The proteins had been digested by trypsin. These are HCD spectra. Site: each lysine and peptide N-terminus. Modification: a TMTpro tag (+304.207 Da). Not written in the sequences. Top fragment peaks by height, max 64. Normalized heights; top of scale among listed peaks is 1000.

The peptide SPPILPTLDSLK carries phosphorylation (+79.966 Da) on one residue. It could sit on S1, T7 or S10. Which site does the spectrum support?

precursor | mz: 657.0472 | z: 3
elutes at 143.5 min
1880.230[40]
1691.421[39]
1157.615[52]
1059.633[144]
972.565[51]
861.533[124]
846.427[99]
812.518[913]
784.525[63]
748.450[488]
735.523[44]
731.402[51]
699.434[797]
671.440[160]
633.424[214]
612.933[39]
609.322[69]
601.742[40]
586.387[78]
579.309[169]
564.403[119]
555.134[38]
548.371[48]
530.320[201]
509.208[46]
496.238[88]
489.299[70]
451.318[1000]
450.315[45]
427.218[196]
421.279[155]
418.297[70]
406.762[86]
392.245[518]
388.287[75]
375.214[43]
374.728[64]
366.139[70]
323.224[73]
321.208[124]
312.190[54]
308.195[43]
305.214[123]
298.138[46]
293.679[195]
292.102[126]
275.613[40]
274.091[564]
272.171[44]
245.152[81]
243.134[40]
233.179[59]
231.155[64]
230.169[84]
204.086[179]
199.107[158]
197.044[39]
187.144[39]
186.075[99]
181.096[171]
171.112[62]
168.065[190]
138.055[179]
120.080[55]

Site = S10; peptide = SPPILPTLDS(+79.97)LK. y3 at 731.402 and y4 at 846.427: consistent with S10, not with T7. ion(s): b1 at 392.245, b4 at 699.434 and b5 at 812.518 | fits: S10 | does not fit: S1.

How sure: 0.99
What each peak is:
171.112 PT-28 internal
181.096 PT-18 internal
199.107 PT internal
305.214 cleaved tag
308.195 PPI internal
312.190 LPT internal
374.728 y4-98^2+
392.245 b1
421.279 PPIL internal
427.218 PTLD internal
451.318 y1
489.299 b2
530.320 y7-98^2+
564.403 y2
579.309 y7^2+
633.424 y3-98
671.440 a4
699.434 b4
731.402 y3
748.450 y4-98
784.525 a5
812.518 b5
846.427 y4
861.533 y5-98
1059.633 y7-98
1157.615 y7